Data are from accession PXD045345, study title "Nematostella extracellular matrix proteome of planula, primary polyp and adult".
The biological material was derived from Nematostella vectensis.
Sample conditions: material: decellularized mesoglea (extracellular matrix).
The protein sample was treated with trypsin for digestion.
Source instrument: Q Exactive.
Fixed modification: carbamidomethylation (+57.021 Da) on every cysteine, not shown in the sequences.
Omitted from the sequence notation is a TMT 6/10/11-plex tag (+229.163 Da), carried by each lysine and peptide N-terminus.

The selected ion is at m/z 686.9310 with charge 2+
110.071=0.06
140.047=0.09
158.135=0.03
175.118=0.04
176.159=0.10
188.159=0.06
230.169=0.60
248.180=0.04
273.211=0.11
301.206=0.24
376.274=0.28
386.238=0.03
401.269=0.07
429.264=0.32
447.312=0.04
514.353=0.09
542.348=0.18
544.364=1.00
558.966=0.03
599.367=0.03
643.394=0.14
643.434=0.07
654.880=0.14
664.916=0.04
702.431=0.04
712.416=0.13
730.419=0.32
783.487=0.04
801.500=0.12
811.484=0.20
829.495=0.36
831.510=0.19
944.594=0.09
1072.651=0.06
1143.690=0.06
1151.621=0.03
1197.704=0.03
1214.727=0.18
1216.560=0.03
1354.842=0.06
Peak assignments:
376.274 y1
447.312 y2
544.364 y3
643.434 y4
831.510 y6
944.594 y7
1072.651 y8
301.206 b1
429.264 b2
542.348 b3
643.394 b4
829.495 b6
712.416 b5-H2O
811.484 b6-H2O
273.211 a1
401.269 a2
514.353 a3
801.500 a6
230.169 tag ion
Leading candidate: AQLTSVPAK
Match confidence: secure
Could also be: none found
Calculated mass: 1371.8491 Da; Cleavages seen: 8 of 8; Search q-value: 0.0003; Organism: Nematostella vectensis; Precursor neutral mass: 1371.847 Da